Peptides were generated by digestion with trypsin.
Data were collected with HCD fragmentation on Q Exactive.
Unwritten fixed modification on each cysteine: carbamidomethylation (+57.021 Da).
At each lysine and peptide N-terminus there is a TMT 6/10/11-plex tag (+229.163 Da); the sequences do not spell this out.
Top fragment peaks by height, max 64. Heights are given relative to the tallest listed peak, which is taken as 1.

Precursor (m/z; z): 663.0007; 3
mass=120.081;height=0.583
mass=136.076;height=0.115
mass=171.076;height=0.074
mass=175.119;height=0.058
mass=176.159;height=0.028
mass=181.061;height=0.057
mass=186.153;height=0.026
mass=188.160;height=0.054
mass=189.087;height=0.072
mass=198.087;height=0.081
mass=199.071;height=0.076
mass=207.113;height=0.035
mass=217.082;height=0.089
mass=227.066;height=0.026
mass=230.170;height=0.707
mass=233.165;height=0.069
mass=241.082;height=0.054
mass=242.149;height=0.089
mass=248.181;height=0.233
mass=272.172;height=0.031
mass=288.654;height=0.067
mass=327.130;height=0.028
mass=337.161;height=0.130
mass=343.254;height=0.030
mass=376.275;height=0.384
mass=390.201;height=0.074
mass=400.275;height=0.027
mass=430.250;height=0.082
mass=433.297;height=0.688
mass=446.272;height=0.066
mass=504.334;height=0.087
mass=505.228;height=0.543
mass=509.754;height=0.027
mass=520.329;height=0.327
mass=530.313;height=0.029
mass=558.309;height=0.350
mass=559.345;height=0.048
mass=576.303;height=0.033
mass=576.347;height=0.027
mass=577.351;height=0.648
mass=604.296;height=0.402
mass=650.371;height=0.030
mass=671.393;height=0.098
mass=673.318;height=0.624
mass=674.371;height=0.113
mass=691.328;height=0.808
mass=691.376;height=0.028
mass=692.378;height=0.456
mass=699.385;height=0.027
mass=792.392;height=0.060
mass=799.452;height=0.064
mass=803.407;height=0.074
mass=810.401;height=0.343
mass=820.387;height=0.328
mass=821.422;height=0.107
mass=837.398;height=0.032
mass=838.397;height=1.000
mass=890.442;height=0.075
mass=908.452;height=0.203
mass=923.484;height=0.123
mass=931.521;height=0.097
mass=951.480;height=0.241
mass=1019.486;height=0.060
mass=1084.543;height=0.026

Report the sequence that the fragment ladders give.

The precursor's neutral mass is 1985.980 Da, given m/z 663.0007 and charge 3+.

Start at 19.018 (water plus a proton) and follow the y series from the C-terminus:
y1 376.275: +357.257 = K(+229.16)
y2 433.297: +57.022 = G
y3 520.329: +87.032 = S
y4 577.351: +57.022 = G
y5 692.378: +115.027 = D
y6 821.422: +129.044 = E
y7 908.452: +87.030 = S
MH+ minus the last y ion: 1078.54 = an unresolved gap

Start at 1.007 (a proton) and follow the b series from the N-terminus:
b1 390.201: +389.194 = C(+57.02) with the terminal +229.16
b2 505.228: +115.027 = D
b3 604.296: +99.068 = V
b4 691.328: +87.032 = S
b5 838.397: +147.069 = F
b6 951.480: +113.083 = L/I

From b 951.480, y 908.452 and the neutral mass: 128.06 = Q

The sequence assigned to this spectrum is CDVSFLQSEDGSGK, and its computed mass is 1985.977 Da. Caveat: nothing in these steps tells L from I.

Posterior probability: 99%
Ion assignments:
b5 838.397
b4 691.328
whole tag 230.170
y2 433.297
y4 577.351
b4-H2O 673.318
imm F 120.081
b2 505.228
y5 692.378
b3 604.296
y1 376.275
a5 810.401
b5-H2O 820.387
y3 520.329
b6 951.480
y7 908.452
a6 923.484
y5-H2O 674.371
y6 821.422
LQ internal 242.149
SE internal 217.082
SE-H2O internal 199.071
y7-H2O 890.442
y6-H2O 803.407
b1 390.201
SE-CO internal 189.087
y8-NH3 1019.486
y4-H2O 559.345
a3 576.303
y8-H2O++ 509.754